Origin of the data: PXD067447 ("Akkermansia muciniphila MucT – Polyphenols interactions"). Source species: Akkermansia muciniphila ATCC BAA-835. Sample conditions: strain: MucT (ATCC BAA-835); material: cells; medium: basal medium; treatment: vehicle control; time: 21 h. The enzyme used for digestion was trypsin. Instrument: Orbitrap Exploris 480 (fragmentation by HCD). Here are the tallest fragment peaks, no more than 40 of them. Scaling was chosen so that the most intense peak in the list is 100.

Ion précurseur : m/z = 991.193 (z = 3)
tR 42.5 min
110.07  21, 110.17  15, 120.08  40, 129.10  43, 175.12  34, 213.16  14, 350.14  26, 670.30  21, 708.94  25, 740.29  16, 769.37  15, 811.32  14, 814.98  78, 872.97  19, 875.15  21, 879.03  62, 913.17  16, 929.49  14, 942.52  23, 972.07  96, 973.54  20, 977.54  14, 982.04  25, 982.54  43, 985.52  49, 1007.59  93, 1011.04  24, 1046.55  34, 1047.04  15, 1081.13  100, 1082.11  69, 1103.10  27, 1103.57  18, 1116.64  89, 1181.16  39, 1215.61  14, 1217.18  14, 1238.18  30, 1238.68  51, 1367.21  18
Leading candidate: FSDFNEAFAWKPDVIYLLRVQKER - 0.90
PTMs: none
Chemical formula: C140H207N35O37
Explained intensity: 61%
Bond coverage: 11 of 23
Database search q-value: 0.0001
Protein match: Aspartate carbamoyltransferase catalytic subunit (pyrB, B2ULR3)
Position in protein: 205-228
Taxon: Akkermansia muciniphila
Order not shown by the fragments: F1-D3, P12-D13, V14-E23
Ion assignments:
110.07  21 [?], 110.17  15 [?], 120.08  40 [immonium F], 129.10  43 [?], 175.12  34 [y1], 213.16  14 [int(VI)], 350.14  26 [b3], 670.30  21 [?], 708.94  25 [y11++], 740.29  16 [b6], 769.37  15 [?], 811.32  14 [b7], 814.98  78 [y13++], 872.97  19 [?], 875.15  21 [?], 879.03  62 [y14++], 913.17  16 [?], 929.49  14 [?], 942.52  23 [?], 972.07  96 [y15++], 973.54  20 [?], 977.54  14 [?], 982.04  25 [?], 982.54  43 [?], 985.52  49 [prec-NH3+++], 1007.59  93 [y16++], 1011.04  24 [?], 1046.55  34 [?], 1047.04  15 [?], 1081.13  100 [y17++], 1082.11  69 [?], 1103.10  27 [?], 1103.57  18 [?], 1116.64  89 [y18++], 1181.16  39 [y19++], 1215.61  14 [?], 1217.18  14 [?], 1238.18  30 [y20++], 1238.68  51 [y20++ isotope], 1367.21  18 [?]